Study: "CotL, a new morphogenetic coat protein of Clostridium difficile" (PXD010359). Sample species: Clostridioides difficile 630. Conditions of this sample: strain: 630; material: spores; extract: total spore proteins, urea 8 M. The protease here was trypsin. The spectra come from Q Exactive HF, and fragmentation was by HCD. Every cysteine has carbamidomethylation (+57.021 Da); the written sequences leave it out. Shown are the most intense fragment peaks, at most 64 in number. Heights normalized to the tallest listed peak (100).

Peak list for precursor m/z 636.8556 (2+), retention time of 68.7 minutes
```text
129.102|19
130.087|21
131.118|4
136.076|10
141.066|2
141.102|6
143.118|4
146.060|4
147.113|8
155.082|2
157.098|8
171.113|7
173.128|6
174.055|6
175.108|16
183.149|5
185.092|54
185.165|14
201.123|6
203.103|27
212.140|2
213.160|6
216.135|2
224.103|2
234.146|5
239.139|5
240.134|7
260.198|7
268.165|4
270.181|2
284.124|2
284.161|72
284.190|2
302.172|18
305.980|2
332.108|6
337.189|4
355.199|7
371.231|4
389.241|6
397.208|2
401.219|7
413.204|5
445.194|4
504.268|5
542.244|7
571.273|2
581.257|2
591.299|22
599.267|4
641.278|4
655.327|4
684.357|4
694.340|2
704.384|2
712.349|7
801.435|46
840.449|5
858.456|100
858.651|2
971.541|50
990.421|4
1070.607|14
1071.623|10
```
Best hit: TTVLGPISDELK (prob. 0.99)
Elemental formula: C56H97N13O20; Monoisotopic mass: 1271.6973 Da; Explained intensity: 82%; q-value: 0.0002; Protein: Peptidase, M24 family (CD630_22610, Q185D0); Taxon: Clostridioides difficile; Precursor neutral mass: 1271.697 Da; Stretches of unproven order: none
Peak annotations: 147.113 = y1 | 260.198 = y2 | 389.241 = y3 | 504.268 = y4 | 591.299 = y5 | 704.384 = y6 | 801.435 = y7 | 401.219 = y7++ | 858.456 = y8 | 971.541 = y9 | 1070.607 = y10 | 203.103 = b2 | 302.172 = b3 | 129.102 = y1-H2O | 130.087 = y1-NH3 | 371.231 = y3-H2O | 840.449 = y8-H2O | 185.092 = b2-H2O | 284.161 = b3-H2O | 175.108 = a2 | 143.118 = internal LG-CO | 155.082 = internal GP | 171.113 = internal LG | 173.128 = internal TV-CO | 185.165 = internal VL-CO | 201.123 = internal TV | 213.160 = internal VL | 268.165 = internal LGP | 270.181 = internal VLG | 332.108 = internal SDE | 355.199 = internal GPIS | 413.204 = internal PISD | 445.194 = internal ISDE | 542.244 = internal PISDE | 655.327 = internal PISDEL